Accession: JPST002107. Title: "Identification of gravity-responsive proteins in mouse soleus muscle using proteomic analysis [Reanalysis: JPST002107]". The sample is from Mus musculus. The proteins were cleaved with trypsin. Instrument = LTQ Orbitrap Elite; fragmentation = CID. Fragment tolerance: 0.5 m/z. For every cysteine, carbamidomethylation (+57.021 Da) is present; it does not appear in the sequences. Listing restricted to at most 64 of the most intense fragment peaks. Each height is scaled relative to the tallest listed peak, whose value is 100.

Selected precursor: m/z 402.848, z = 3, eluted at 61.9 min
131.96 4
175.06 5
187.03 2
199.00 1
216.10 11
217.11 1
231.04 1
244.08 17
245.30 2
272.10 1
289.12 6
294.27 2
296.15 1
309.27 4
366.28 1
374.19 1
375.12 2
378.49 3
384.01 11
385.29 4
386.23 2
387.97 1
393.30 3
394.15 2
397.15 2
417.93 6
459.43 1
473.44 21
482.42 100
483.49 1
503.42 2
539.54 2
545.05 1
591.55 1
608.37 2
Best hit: ENGADEDTISR - 80%
Neutral mass: 1205.522 Da
Annotation:
482.42: y9^2
473.44: b9^2 or y9-18^2
244.08: b2 or b5^2
216.10: a2
175.06: y1